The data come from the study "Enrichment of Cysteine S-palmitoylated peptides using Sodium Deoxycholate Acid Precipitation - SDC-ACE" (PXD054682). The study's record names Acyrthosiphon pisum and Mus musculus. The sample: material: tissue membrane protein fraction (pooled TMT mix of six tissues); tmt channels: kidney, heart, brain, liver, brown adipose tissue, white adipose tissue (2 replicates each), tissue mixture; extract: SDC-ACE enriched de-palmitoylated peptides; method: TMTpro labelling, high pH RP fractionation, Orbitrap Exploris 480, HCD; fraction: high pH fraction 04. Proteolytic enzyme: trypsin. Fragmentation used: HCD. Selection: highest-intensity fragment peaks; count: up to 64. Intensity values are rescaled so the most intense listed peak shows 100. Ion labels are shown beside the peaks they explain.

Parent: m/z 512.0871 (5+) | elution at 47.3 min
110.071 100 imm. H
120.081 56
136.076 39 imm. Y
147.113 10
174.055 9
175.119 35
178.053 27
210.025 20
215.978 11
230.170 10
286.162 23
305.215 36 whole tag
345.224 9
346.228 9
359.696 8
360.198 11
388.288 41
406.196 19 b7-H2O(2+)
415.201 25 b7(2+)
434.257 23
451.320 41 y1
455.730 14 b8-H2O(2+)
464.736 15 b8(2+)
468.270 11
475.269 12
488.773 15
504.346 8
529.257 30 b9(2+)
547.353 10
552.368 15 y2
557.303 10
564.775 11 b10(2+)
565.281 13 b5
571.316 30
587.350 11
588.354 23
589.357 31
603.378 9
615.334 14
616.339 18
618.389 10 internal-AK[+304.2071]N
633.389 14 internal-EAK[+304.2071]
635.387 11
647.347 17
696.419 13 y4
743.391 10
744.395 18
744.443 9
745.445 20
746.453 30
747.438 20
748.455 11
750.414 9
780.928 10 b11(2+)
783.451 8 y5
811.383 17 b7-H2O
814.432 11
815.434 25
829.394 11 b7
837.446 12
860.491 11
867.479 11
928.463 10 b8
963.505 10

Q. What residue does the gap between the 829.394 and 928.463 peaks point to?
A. The two peaks differ by 99.069; this matches valine (V), residue mass 99.068.

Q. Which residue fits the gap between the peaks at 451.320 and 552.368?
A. Delta = 101.048; match: threonine (T) (residue mass 101.048).

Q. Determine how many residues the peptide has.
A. A total of 18 residues.

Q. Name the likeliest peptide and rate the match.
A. DHRGVYTVEAK[+304.2071]NVSGSTK[+304.2071] - 99%

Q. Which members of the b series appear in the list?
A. b5, b7, b8, b9, b10 and b11.

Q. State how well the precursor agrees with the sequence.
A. From the calculated m/z, 512.0863, an error of +1.5 ppm follows.

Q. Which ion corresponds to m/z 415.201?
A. You are looking at b7(2+) at m/z 415.201, which corresponds to the first 7 residues (DHRGVYT), charge 2+.

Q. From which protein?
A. Titin (Ttn, A2ASS6, Mus musculus), residues 29813 to 29830.